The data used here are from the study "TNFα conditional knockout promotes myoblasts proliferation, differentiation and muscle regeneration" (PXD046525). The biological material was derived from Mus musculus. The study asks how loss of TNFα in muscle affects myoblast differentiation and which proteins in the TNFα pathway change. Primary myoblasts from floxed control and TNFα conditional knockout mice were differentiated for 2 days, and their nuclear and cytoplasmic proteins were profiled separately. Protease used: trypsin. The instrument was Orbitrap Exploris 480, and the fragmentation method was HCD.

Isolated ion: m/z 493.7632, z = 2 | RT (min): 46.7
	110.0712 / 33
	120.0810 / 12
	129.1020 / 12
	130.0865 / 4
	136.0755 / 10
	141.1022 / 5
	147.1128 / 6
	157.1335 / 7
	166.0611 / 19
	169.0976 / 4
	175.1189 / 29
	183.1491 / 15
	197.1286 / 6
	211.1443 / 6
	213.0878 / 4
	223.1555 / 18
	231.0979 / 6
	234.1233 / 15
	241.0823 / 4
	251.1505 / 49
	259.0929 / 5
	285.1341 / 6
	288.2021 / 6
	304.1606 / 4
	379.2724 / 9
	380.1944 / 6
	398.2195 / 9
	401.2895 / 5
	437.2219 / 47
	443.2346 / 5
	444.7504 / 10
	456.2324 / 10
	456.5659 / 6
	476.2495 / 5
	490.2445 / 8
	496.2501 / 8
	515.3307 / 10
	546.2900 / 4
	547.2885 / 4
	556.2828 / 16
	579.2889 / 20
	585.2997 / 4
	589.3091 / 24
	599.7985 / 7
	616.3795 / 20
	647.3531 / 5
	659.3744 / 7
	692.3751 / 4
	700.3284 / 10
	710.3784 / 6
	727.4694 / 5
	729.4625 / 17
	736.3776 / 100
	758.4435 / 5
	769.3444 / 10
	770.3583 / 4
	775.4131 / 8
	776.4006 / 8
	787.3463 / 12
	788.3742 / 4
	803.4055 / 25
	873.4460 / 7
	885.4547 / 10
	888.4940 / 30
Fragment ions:
  175.1189 y1+
  304.1606 y2+
  490.2445 y3+
  589.3091 y4+
  736.3776 y5+
  437.2219 y6++
  251.1505 b2+
  398.2195 b3+
  223.1555 a2+
  285.1341 int HF
  110.0712 imm(H)
  120.0810 imm(F)
Interpretation: LHFVWER
Estimated confidence: 99%
Also possible: none
Modified residues: none | Chemical formula: C48H67N13O10 | Monoisotopic mass: 985.5134 Da | Precursor error: -1.6 ppm | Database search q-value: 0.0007 | Organism: Mus musculus | Precursor neutral mass: 985.512 Da | Residues whose order the peaks leave open: none